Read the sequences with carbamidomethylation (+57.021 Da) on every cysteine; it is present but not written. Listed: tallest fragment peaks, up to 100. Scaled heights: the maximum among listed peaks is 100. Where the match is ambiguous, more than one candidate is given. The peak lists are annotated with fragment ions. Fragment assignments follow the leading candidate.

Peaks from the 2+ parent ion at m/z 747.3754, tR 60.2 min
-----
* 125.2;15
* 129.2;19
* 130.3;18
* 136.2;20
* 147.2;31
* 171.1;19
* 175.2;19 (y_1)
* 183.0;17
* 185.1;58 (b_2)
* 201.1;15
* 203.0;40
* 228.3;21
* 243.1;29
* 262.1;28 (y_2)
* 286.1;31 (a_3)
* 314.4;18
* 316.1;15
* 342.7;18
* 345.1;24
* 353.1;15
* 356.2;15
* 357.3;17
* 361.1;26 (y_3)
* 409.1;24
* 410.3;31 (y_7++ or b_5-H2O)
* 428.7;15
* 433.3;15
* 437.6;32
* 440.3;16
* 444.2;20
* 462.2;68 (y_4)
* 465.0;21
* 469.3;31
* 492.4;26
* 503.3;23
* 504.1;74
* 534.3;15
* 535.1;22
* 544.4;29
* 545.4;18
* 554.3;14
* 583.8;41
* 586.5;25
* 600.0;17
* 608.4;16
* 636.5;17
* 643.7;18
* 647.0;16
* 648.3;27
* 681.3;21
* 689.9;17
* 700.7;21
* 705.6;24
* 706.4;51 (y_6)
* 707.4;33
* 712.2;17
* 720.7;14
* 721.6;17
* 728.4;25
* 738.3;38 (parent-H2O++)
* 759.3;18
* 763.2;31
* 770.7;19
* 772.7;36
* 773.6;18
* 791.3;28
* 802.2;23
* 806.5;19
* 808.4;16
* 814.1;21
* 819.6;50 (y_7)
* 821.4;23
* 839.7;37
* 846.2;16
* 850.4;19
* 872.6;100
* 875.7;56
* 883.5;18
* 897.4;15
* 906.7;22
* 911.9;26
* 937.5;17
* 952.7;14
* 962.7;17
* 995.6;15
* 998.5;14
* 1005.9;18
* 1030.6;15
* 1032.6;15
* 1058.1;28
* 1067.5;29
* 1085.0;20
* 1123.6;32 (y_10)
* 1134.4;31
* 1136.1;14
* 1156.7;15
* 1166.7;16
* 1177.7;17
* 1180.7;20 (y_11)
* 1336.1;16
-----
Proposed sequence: LAEGGCSLMLTVSR
Estimated probability: 99%
Modifications: only the fixed ones | Formula: C61H108N18O21S2 | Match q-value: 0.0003 | Measured neutral mass: 1492.736 Da | Residues whose order the peaks leave open: L1-A2, G5-S7, M9-L10

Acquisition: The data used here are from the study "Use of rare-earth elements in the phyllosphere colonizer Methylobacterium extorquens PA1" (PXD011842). Source species: Methylorubrum extorquens PA1. Sample details: strain: PA1; material: bacterial cells. Peptides were produced with trypsin as the protease. Note that the data were acquired on Orbitrap Fusion with HCD fragmentation. Fragment tolerance: 0.5 m/z.